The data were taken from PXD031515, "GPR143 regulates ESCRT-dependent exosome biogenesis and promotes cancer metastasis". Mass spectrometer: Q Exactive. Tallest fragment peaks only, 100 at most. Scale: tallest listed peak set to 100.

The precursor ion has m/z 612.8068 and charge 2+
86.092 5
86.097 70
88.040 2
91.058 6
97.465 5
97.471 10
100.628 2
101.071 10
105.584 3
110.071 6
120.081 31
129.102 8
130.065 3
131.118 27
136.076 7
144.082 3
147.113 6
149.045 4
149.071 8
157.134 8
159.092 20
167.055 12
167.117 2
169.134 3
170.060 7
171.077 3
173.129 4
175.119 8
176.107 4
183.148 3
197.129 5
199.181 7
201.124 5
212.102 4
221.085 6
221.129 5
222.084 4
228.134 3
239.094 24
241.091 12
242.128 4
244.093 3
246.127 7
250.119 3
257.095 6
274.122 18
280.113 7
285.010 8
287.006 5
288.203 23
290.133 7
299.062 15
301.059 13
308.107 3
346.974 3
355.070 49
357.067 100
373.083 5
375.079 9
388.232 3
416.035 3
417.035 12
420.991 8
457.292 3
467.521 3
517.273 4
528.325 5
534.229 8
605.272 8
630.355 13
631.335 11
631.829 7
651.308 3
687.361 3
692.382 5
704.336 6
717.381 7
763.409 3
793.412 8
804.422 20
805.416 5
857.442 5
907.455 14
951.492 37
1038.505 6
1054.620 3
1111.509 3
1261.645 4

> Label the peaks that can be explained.
y1+ +R at 175.119, y2+ +L at 288.203, y5+ +NLD at 630.355, y6+ +S at 717.381, y7+ +S at 804.422, y8+ +F at 951.492, y9+ +C[Carbamidomethyl] at 1111.509, b2+ +LC[Carbamidomethyl] at 274.122, a2+ at 246.127, imm. L/I at 86.097, imm. D at 88.040, imm. F at 120.081, y7+ iso1 at 805.416

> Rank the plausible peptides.
LC[Carbamidomethyl]FSSNLDLR (high)